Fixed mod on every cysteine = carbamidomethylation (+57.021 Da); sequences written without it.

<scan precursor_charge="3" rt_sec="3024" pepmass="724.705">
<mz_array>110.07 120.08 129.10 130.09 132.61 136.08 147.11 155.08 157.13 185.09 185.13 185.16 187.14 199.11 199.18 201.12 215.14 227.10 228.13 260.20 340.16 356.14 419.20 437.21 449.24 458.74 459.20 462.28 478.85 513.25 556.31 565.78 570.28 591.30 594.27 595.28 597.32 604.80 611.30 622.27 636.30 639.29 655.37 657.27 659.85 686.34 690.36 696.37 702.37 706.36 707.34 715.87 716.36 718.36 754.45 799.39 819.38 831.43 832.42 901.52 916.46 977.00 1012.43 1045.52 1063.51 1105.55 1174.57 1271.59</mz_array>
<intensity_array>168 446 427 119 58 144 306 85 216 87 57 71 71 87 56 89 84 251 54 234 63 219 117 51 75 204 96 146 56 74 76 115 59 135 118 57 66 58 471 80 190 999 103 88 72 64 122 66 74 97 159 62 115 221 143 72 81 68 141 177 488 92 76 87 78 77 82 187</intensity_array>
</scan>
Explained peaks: 120.08: immonium F | 129.10: y1-H2O | 130.09: y1-NH3 | 147.11: y1 | 260.20: y2 | 356.14: internal-PEE | 458.74: y8²⁺ | 556.31: b5 | 591.30: y5 | 636.30: y11²⁺ | 655.37: b6 | 657.27: internal-PEVSED | 754.45: b7 | 901.52: b8 | 916.46: y8 | 1045.52: y9 | 1271.59: y11
Peptide call: IKNEAVVFPEEPEVSEDLK (99%)
Theoretical neutral mass: 2171.0998 Da
Matched intensity: 37%
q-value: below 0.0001
Protein: Calcium/calmodulin-dependent protein kinase kinase 1 (Camkk1, Q8VBY2)
Residues: 365-383
Measured neutral mass: 2171.093 Da

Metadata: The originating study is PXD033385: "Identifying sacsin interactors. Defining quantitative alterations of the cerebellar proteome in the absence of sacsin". Organisms in this study: Homo sapiens and Mus musculus. Recorded for this sample: strain: C57BL/6; material: cerebellum; genotype: wild type; extract: whole tissue lysate (8 M urea); method: Orbitrap Exploris 480. Digested with trypsin. Fragmentation | HCD.